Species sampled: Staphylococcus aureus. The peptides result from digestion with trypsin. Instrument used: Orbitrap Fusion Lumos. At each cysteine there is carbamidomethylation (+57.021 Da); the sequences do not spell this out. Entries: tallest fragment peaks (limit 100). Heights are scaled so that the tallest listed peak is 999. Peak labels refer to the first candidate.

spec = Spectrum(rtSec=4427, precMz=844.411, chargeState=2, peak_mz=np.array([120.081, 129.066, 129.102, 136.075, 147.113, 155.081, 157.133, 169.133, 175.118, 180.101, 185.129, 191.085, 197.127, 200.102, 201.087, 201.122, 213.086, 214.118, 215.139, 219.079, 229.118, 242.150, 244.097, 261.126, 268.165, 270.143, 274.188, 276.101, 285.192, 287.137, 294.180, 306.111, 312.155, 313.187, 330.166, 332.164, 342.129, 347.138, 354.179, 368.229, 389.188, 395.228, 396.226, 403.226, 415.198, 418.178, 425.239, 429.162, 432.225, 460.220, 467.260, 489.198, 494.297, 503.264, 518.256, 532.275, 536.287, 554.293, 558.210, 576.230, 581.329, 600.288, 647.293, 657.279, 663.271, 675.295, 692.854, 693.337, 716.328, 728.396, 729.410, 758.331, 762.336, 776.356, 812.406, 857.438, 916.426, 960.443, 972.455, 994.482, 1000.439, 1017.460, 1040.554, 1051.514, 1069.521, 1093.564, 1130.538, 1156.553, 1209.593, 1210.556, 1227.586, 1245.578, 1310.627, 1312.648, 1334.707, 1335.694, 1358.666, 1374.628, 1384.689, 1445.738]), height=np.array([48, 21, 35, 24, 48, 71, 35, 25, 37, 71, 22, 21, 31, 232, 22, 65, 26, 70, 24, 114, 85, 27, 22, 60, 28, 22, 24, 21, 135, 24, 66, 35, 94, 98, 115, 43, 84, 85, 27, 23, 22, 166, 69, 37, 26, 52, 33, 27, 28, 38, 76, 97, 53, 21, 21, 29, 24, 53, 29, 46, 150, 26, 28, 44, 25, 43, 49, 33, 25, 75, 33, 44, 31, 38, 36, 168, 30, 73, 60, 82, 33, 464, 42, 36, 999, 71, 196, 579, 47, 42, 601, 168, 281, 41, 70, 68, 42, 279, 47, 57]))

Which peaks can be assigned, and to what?
175.118 y1, 201.122 a2, 229.118 b2, 274.188 y2, 312.155 b3-18, 330.166 b3, 403.226 y3, 425.239 b4-18, 518.256 y4, 647.293 y5, 728.396 b7, 960.443 y8, 1000.439 y9-17, 1017.460 y9, 1130.538 y10, 1245.578 y11, 1358.666 y12

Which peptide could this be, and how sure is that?
DLTLDIGAQNEDEVR, firm, 98%
Probably mixed in: AGAIM[+15.9949]ASPDEFSVTFK, charge 2, m/z 843.91; its peaks: 129.066 b2, 147.113 y1, 200.102 b3, 294.180 y2, 313.187 b4, 395.228 y3, 460.220 b5, 494.297 y4, 581.329 y5, 857.438 y7, 1069.521 y9, 1156.553 y10, 1227.586 y11, 1374.628 y12